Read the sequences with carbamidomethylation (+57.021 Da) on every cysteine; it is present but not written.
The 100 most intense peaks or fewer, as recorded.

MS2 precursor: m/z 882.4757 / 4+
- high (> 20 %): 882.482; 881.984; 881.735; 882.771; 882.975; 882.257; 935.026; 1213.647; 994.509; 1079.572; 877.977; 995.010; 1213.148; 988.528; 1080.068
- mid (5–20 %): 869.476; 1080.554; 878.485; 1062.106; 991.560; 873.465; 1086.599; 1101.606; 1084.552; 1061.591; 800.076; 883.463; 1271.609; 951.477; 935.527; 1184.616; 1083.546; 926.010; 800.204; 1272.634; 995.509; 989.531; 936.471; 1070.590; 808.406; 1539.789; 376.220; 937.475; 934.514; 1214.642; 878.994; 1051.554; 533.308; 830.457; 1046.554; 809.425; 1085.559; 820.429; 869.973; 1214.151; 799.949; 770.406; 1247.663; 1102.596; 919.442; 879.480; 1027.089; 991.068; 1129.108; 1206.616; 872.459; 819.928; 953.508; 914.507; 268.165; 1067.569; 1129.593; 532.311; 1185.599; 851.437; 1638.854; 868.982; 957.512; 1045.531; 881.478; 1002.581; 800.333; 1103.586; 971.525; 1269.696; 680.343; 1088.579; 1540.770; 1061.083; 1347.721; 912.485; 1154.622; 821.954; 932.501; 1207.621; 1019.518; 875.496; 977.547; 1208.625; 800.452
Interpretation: GITPNFMKVLPAVGISYVVYENMKQTLGVTQK picked at isotope +1, 0.90
Modifications: none
Calculated mass: 3524.8775 Da
Intensity explained: 26%
Protein match: Mitochondrial adenyl nucleotide antiporter SLC25A24 (SLC25A24, Q6NUK1)
Position in protein: 446-477
Species: Homo sapiens
Explained peaks: 376.220 (y3); 532.311 (y5); 1002.581 (y9); 1247.663 (y11); 1539.789 (y13); 770.406 (y13(2+)); 1638.854 (y14); 819.928 (y14(2+)); 869.476 (y15(2+)); 994.509 (y17(2+)); 1079.572 (y19(2+)); 1129.108 (y20(2+)); 1213.148 (y22(2+)); 988.528 (b9); 1101.606 (b10); 1269.696 (b12); 680.343 (y12-NH3(2+)); 877.977 (precursor-NH3(4+)); 268.165 (int. PAV); 820.429 (y14(2+) 13C); 869.973 (y15(2+) 13C); 989.531 (b9 13C); 995.010 (y17(2+) 13C); 995.509 (y17(2+) 13C2); 1080.068 (y19(2+) 13C); 1213.647 (y22(2+) 13C); 1214.151 (y22(2+) 13C2)

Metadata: Sample origin: Homo sapiens. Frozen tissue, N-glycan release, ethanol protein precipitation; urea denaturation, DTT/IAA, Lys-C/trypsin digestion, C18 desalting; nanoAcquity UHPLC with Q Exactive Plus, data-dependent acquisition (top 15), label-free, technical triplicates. Conditions of this sample: material: lung tissue; clinical group: lung adenocarcinoma tumor; method: nanoLC-MS/MS, Q Exactive Plus, data-dependent, label-free. Proteolytic enzyme: trypsin. Fragmentation = HCD.